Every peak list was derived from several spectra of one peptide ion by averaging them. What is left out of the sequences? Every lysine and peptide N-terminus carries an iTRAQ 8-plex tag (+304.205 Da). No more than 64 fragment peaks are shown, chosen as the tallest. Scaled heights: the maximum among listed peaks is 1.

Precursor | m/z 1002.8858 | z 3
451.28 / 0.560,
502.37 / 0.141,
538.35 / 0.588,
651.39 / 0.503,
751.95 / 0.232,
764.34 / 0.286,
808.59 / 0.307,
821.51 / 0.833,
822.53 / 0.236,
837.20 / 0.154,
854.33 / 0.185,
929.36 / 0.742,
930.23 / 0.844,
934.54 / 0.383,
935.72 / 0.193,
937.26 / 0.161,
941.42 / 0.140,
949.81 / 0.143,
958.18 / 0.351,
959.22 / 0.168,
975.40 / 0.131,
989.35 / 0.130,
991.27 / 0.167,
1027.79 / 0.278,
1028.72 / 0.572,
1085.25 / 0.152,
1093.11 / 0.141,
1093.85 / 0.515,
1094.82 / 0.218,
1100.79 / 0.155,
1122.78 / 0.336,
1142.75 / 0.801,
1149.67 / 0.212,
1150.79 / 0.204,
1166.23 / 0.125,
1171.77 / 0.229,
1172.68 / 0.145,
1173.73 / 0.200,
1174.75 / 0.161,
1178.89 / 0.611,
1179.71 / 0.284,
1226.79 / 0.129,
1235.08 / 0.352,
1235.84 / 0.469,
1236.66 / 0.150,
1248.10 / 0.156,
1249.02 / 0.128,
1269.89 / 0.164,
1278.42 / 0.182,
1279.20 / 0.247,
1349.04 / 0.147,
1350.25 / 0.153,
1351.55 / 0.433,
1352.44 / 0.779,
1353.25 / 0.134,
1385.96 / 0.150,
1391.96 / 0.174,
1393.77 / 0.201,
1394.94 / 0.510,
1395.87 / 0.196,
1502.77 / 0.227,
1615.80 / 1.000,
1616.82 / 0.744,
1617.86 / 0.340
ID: LYQVEYAMEAIGNAGSAIGILSK [secure, 99%]
Modified residues: only the fixed ones
Calculated monoisotopic mass: 3005.6357 Da
Share of listed intensity explained: 45%
Protein: Proteasome subunit alpha type-4-A (PAC1, O81148)
Order not fixed by the main ion series: L1-A10, N13-A14, S16-A17
Ions assigned: 1615.80 is b11, 821.51 is y5, 1616.82 is b11 13C, 929.36 is b14++, 1178.89 is b20++, 538.35 is y2, 451.28 is y1, 1093.85 is b18++, 651.39 is y3, 934.54 is y6, 1235.08 is b21++, 958.18 is b15++, 808.59 is b11++ or b4, 764.34 is y4, 822.53 is y5 13C, 751.95 is b10++, 1502.77 is b10, 1149.67 is y9, 935.72 is y6 13C, 837.20 is b12++

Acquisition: In terms of species, the sample is from Arabidopsis thaliana. Fragmentation was done with CID. Fragments were measured at unit resolution, so match them within 0.5 m/z.